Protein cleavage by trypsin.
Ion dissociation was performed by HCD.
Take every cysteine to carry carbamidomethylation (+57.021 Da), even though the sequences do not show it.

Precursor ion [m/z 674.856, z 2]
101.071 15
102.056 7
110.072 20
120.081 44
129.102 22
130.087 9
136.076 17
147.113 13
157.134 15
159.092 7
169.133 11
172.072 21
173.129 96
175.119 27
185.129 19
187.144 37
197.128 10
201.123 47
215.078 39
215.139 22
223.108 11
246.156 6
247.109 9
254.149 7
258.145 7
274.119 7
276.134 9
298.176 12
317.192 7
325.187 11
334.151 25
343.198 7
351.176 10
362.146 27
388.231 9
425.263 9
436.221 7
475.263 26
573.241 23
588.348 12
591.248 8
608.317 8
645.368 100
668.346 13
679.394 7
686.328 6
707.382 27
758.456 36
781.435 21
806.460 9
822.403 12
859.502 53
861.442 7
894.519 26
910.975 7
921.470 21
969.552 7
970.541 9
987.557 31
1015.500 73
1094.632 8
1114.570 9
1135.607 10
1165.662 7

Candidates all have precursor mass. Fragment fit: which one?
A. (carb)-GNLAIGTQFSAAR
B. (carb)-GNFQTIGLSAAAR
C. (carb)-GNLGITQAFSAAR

Answer: B
The b and y ion matches total 4 for A, 13 for B and 4 for C.

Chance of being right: 0.99
Peak identities: y(7) = 645.37, int. LS-CO = 173.13, y(9) = 859.50, int. LS = 201.12, F immonium = 120.08, b(2) = 215.08, int. TI-CO = 187.14, y(8) = 758.46, y(10) = 987.56, b(3) = 362.15, y(1) = 175.12, y(5) = 475.26, a(3) = 334.15, b(5)-H2O = 573.24, int. TI = 215.14, Q immonium = 101.07, y(6) = 588.35, int. QTI-H2O = 325.19, int. TI-H2O = 197.13, y(10)-NH3 = 970.54, int. FQ = 276.13, y(4) = 388.23, b(5) = 591.25, int. GLS = 258.15, y(3) = 317.19, y(10)-H2O = 969.55, int. QTI = 343.20, y(2) = 246.16, b(6)-H2O = 686.33